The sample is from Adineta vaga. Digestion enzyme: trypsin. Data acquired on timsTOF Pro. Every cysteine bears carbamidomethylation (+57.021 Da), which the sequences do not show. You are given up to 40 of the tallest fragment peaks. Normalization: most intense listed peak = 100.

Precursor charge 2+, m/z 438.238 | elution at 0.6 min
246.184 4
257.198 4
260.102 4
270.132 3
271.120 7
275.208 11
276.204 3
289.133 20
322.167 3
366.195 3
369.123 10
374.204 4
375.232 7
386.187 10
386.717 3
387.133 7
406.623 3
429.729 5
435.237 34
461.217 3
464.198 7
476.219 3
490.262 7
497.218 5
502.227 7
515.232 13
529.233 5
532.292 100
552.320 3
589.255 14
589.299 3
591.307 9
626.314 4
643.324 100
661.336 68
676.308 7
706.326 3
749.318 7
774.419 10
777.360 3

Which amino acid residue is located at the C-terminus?
It is lysine (K).

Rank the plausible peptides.
TIEPCKK
Confidence: secure

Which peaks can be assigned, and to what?
275.208: y2+ | 435.237: y3+ | 532.292: y4+ | 661.336: y5+ | 774.419: y6+ | 257.198: y2-H2O+ | 643.324: y5-H2O+ | 322.167: y5-H2O++ | 289.133: int. CK | 369.123: int. EPC-H2O | 386.187: int. PCK | 387.133: int. EPC | 515.232: int. EPCK

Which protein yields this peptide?
Uncharacterized protein (EDS130_LOCUS23214, A0A814TK12, Adineta ricciae), residues 390 to 396; number of other genes with the same peptide: 9.

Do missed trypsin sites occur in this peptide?
The sequence shows 1: after K6.

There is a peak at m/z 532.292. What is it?
The ion observed at m/z 532.292 is y4+. It represents the last 4 residues (PCKK), charge 1+.